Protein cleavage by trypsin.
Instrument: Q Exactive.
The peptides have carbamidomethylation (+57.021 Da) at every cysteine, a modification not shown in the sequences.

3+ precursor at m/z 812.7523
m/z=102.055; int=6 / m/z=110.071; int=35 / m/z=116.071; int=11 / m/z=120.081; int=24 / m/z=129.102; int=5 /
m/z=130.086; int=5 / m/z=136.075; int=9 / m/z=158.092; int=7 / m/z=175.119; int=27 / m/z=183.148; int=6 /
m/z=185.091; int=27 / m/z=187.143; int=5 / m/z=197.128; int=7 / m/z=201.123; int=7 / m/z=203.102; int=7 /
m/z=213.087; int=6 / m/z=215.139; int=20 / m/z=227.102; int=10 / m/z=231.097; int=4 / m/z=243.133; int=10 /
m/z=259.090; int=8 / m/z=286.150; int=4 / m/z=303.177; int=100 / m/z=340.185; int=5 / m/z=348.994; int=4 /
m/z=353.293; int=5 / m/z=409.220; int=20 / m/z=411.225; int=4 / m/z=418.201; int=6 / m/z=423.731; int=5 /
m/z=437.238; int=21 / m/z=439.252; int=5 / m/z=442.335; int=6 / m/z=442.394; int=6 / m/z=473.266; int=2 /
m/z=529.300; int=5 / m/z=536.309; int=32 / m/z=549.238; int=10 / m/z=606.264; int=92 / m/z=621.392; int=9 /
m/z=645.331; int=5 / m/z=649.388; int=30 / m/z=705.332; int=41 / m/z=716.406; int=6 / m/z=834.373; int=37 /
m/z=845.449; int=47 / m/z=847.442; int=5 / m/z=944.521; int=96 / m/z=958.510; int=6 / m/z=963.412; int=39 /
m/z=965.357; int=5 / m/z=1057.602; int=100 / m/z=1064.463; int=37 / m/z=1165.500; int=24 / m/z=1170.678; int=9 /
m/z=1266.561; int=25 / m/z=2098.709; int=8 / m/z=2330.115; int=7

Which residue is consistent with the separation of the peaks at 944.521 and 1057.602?
Gap of 113.081 observed, consistent with residue mass 113.084 for leucine or isoleucine (L/I).

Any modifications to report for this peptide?
The answer is no.

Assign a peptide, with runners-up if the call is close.
  SLAHPPLEVLITTTEEVGMDGAR [almost certain]

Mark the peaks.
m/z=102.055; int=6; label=imm(E) / m/z=110.071; int=35; label=imm(H) / m/z=116.071; int=11; label=? / m/z=120.081; int=24; label=? / m/z=129.102; int=5; label=? /
m/z=130.086; int=5; label=? / m/z=136.075; int=9; label=? / m/z=158.092; int=7; label=y1-NH3 / m/z=175.119; int=27; label=y1 / m/z=183.148; int=6; label=? /
m/z=185.091; int=27; label=int(TT-H2O) / m/z=187.143; int=5; label=int(IT-CO) / m/z=197.128; int=7; label=int(IT-H2O) / m/z=201.123; int=7; label=b2 / m/z=203.102; int=7; label=int(TT) /
m/z=213.087; int=6; label=int(TE-H2O) / m/z=215.139; int=20; label=int(IT) / m/z=227.102; int=10; label=? / m/z=231.097; int=4; label=int(TE) / m/z=243.133; int=10; label=int(LE) /
m/z=259.090; int=8; label=int(EE) / m/z=286.150; int=4; label=y3-NH3 / m/z=303.177; int=100; label=y3 / m/z=340.185; int=5; label=int(PLE) / m/z=348.994; int=4; label=? /
m/z=353.293; int=5; label=? / m/z=409.220; int=20; label=b4 / m/z=411.225; int=4; label=? / m/z=418.201; int=6; label=y4 / m/z=423.731; int=5; label=? /
m/z=437.238; int=21; label=int(PPLE) / m/z=439.252; int=5; label=int(PLEV) / m/z=442.335; int=6; label=? / m/z=442.394; int=6; label=? / m/z=473.266; int=2; label=? /
m/z=529.300; int=5; label=b10²⁺ / m/z=536.309; int=32; label=int(PPLEV) / m/z=549.238; int=10; label=y5 / m/z=606.264; int=92; label=y6 / m/z=621.392; int=9; label=? /
m/z=645.331; int=5; label=? / m/z=649.388; int=30; label=int(PPLEVL) / m/z=705.332; int=41; label=y7 / m/z=716.406; int=6; label=b7 / m/z=834.373; int=37; label=y8 /
m/z=845.449; int=47; label=b8 / m/z=847.442; int=5; label=? / m/z=944.521; int=96; label=b9 / m/z=958.510; int=6; label=? / m/z=963.412; int=39; label=y9 /
m/z=965.357; int=5; label=? / m/z=1057.602; int=100; label=b10 / m/z=1064.463; int=37; label=y10 / m/z=1165.500; int=24; label=y11 / m/z=1170.678; int=9; label=b11 /
m/z=1266.561; int=25; label=y12 / m/z=2098.709; int=8; label=? / m/z=2330.115; int=7; label=?

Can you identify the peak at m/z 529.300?
m/z 529.300 is due to b10²⁺, that is, the first 10 residues (SLAHPPLEVL), charge 2+.

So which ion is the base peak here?
The peak at m/z 303.177 is the ion y3, which here means the last 3 residues (GAR), charge 1+.

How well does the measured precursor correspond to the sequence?
The calculated m/z comes out at 812.7528, for an error of -0.6 ppm.

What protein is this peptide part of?
Cytosol non-specific dipeptidase (HMPREF9195_00954, A0AA87TF44, Treponema medium), residues 130 to 152.